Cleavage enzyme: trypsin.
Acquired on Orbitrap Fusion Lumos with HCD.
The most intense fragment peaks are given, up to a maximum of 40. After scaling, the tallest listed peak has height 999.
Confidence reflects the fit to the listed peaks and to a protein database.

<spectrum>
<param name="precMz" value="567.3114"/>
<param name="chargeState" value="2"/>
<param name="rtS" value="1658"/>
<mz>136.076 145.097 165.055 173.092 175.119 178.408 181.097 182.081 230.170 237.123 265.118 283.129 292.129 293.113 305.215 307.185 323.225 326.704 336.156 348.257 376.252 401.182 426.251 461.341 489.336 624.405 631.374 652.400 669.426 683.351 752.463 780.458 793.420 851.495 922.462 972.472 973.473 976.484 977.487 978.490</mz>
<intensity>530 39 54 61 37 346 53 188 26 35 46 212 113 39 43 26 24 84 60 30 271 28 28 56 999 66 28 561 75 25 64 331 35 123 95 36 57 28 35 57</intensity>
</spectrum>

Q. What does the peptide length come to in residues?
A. A total of 7 residues.

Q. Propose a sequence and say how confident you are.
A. [TMTpro]-AIYQATY, probability 0.99

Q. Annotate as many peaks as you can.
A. 136.076 [immonium Y]; 145.097 [internal-AT-CO]; 173.092 [internal-AT]; 182.081 [y1]; 265.118 [y2-H2O]; 283.129 [y2]; 292.129 [internal-YQ]; 305.215 [tag ion]; 336.156 [y3-H2O]; 348.257 [a1]; 376.252 [b1]; 461.341 [a2]; 489.336 [b2]; 624.405 [a3]; 652.400 [b3]; 752.463 [a4]; 780.458 [b4]; 851.495 [b5]

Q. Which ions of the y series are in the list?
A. y1 and y2.

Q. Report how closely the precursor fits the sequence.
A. The theoretical m/z is 567.3117, which gives an error of -0.6 ppm.

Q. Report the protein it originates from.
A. Proteasome subunit beta type-5 (PSMB5, P28074), residues 218 to 224.